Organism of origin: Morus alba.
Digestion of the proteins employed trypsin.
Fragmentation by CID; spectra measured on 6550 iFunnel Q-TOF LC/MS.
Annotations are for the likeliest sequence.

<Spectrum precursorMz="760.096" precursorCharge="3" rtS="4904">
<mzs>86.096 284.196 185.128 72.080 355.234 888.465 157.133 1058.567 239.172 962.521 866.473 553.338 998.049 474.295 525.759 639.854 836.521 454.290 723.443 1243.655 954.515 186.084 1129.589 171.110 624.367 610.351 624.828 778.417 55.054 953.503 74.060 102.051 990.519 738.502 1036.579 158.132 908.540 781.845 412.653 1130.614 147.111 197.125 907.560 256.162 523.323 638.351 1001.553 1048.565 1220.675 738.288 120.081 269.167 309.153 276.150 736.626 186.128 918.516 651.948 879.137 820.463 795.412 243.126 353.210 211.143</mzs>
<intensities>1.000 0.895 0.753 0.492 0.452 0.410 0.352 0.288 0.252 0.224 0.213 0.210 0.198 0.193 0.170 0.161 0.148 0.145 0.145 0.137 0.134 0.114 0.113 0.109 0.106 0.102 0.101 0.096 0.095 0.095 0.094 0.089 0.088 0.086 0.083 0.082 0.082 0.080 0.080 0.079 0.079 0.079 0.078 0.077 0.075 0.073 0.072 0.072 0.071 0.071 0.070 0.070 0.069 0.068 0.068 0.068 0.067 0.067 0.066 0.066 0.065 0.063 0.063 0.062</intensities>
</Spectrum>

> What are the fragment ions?
imm(L/I) 86.096
b3 284.196
b2 185.128
imm(V) 72.080
b4 355.234
y8 888.465
a2 157.133
y10 1058.567
y19++ 962.521
y20++ 998.049
y4 474.295
b9 836.521
b8 723.443
y12 1243.655
y11 1129.589
b7 610.351
y15++ 778.417
y19-H2O++ 953.503
y1++ 74.060
y1 147.111
b10 907.560
b6 523.323
y9 1001.553

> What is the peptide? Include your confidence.
ALVAPASLIAQNAGIEGEVVVEK, 99%

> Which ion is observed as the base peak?
m/z 86.096 corresponds to imm(L/I), i.e. the immonium ion of leucine or isoleucine.